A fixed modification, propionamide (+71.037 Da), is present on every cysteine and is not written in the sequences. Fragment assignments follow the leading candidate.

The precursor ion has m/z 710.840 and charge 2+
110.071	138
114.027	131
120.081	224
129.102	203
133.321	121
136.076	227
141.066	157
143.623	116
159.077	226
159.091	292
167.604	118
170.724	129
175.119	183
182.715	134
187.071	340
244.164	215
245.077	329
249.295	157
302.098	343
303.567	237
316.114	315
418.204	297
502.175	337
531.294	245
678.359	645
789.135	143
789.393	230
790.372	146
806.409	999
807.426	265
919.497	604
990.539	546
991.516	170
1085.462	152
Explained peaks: y1 +R 175.119, y3 +NE 418.204, y4 +I 531.294, y5 +F 678.359, y6 +Q 806.409, y7 +I 919.497, y8 +A 990.539, b2 +N(deam)A 187.071, b3 +D 302.098, b5 +EA 502.175, y6-17 789.393, a2 159.077, DE internal 245.077, ADE internal 316.114, imm(F) 120.081
Assignment: N(deam)ADEAIQFINER
Probability correct: 0.99
Modified residues: deamidation on N1
Chemical formula: C60H93N17O23
Calculated mass: 1419.6630 Da
Matched intensity: 64%
Bond coverage: 9 of 11
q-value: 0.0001
Stretches of unproven order: N1-A2, N10-E11

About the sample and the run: The sample under study is from Bos taurus. Recorded for this sample: strain: German Holstein; material: kidney cortex and medulla; medium: total mixed ration, 15% crude protein. The proteins were cleaved with trypsin. The instrument was Q Exactive HF.